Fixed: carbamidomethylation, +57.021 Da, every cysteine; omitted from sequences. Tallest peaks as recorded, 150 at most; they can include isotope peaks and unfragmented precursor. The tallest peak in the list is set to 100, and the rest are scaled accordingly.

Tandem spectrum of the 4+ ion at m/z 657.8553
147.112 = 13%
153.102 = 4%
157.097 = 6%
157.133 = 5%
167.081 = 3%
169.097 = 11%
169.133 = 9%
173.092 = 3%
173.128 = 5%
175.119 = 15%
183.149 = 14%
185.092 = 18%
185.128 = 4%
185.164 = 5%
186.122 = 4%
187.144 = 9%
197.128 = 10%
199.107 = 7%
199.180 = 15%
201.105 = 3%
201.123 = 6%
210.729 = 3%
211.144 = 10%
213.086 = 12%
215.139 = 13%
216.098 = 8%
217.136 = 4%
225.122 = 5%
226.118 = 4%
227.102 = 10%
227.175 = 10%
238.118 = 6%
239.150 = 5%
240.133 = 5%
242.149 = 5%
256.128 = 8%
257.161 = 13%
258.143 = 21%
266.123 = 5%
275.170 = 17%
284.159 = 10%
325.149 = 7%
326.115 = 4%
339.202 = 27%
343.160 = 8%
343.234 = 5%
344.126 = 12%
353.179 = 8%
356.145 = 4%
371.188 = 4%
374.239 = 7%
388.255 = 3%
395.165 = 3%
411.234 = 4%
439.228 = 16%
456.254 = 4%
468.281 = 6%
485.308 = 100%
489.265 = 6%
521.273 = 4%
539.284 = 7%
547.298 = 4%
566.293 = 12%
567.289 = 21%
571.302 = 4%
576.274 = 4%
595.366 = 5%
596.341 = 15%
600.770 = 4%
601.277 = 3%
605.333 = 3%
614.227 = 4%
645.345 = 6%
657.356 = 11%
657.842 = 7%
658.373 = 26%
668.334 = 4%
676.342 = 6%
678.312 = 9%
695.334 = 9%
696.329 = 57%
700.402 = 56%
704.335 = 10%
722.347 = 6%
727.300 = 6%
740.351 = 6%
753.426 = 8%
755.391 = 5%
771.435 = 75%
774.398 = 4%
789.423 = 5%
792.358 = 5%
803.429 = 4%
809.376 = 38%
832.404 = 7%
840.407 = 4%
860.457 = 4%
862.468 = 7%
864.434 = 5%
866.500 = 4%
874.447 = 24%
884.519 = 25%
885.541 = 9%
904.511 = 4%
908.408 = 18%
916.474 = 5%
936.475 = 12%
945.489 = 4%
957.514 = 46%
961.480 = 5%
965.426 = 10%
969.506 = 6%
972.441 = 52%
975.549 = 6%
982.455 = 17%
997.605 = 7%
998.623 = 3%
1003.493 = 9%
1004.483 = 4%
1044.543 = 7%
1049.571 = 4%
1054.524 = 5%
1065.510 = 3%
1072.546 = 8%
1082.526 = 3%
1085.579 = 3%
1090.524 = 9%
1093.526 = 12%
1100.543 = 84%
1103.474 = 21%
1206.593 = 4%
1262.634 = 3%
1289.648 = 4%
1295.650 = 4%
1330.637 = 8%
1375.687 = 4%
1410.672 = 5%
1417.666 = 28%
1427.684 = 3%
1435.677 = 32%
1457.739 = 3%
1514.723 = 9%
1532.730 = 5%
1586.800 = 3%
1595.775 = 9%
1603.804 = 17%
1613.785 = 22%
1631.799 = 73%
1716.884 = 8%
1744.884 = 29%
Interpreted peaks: 147.112 = y1 +K; 275.170 = y2 +Q; 388.255 = y3 +I; 485.308 = y4 +P; 700.402 = y6 +SQ; 771.435 = y7 +A; 884.519 = y8 +L; 997.605 = y9 +I; 439.228 = b4; 567.289 = b5 +Q; 696.329 = b6 +E; 908.408 = b8 +PD; 965.426 = b9 +G; 1093.526 = b10 +K; 1435.677 = b14; 1532.730 = b15 +P; 1631.799 = b16 +V; 1744.884 = b17 +I; 1072.546 = b21(2+); 257.161 = y2-H2O; 258.143 = y2-NH3; 468.281 = y4-NH3; 596.341 = y5-NH3; 753.426 = y7-H2O; 866.500 = y8-H2O; 185.092 = b2-H2O; 284.159 = b3-H2O; 1330.637 = b13-H2O; 1417.666 = b14-H2O; 1514.723 = b15-H2O; 1613.785 = b16-H2O; 864.434 = b17-NH3(2+); 411.234 = a4; 668.334 = a6; 1603.804 = a16; 1716.884 = a17; 157.133 = internal LA-CO; 169.097 = internal PA; 169.133 = internal PV-CO; 173.128 = internal TV-CO; 183.149 = internal PI-CO; 185.128 = internal LA; 186.122 = internal GK; 197.128 = internal PV; 199.107 = internal EP-CO; 199.180 = internal IL-CO; 201.123 = internal TV; 211.144 = internal PI; 213.086 = internal PD; 216.098 = internal SQ; 226.118 = internal QP; 227.102 = internal EP; 227.175 = internal IL; 238.118 = internal PAS-H2O; 242.149 = internal IQ; 256.128 = internal PAS; 266.123 = internal HQ; 339.202 = internal QPI; 343.160 = internal PASS; 395.165 = internal HQE; 539.284 = internal PASSPV; 566.293 = internal PDGKPA
Proposed peptide: TTVHQEPDGKPASSPVILASQPIQK - 99%
Modifications: none; Chemical formula: C115H190N32O38; Error: +0.1 ppm; Cleavages seen: 16 of 24; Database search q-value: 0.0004; Order not fixed by the main ion series: T1-H4, P7-D8, P11-S14, S20-Q21

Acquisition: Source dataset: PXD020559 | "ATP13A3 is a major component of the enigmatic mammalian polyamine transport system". The sample analysed here came from Cricetulus griseus. The protein sample was treated with trypsin for digestion. Instrument = Q Exactive HF. The software merged each recognised isotope cluster into one peak at charge 1.